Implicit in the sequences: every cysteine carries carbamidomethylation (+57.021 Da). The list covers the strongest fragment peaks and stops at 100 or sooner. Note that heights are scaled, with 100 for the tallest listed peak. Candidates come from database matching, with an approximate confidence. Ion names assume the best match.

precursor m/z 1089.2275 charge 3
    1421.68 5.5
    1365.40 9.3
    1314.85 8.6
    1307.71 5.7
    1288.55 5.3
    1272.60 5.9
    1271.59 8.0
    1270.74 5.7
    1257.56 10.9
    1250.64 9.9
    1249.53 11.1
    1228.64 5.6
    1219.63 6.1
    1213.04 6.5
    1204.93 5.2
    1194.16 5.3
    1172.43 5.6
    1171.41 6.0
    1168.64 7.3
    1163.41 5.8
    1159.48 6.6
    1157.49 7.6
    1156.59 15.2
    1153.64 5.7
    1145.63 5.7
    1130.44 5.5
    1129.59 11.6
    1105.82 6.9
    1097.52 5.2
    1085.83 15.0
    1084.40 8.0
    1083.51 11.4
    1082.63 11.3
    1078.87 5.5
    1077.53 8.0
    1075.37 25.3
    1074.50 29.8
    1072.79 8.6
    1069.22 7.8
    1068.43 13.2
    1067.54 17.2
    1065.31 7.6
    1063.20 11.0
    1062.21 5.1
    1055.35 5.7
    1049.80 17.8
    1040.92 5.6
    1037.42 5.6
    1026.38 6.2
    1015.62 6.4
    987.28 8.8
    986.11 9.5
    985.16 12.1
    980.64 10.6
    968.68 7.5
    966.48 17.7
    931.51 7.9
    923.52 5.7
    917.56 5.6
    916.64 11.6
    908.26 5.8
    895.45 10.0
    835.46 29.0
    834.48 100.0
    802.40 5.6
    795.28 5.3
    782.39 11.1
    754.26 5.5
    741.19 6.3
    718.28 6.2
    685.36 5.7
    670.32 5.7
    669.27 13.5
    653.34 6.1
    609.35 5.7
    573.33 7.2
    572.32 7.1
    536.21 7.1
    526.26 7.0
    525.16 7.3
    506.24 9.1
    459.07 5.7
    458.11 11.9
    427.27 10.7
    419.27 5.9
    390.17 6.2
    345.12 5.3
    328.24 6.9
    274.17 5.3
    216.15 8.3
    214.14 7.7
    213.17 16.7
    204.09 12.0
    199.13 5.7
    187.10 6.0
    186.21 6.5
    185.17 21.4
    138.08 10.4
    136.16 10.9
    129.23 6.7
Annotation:
- y5, 653.34
- y8, 980.64
- y11, 1249.53
- y15++, 834.48
- y17++, 985.16
- y18++, 1049.80
- y20++, 1156.59
- y21++, 1213.04
- b2, 213.17
- b3, 328.24
- b11, 1168.64
- y4-H2O, 506.24
- a2, 185.17
- p-H2O+++, 1083.51
- immonium Y, 136.16
- y11 13C, 1250.64
Best match: IVN[Deamidated]PTLDSLTLEWDPPSHPN[Deamidated]GILTEYTLK
Certainty: 55%
Runners-up: IVNPTLDSLTLEWDPPSHPN[Deamidated]GILTEYTLK via the M+1 peak (35%)
The extra dalton could be deamidation or an isotope peak.
Protein: Neuronal cell adhesion molecule (NRCAM, Q92823)
Position in protein: 960-988
Organism: Homo sapiens
Measured neutral mass: 3264.661 Da

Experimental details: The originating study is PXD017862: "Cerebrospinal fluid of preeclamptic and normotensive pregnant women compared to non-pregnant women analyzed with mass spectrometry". The biological material was derived from Homo sapiens. Conditions of this sample: material: cerebrospinal fluid; clinical group: non-pregnant. The digest was prepared with trypsin. Tandem mass spectra were obtained on Orbitrap Fusion Lumos by means of HCD fragmentation. Fragment masses are of low resolution, good to about 0.5 m/z.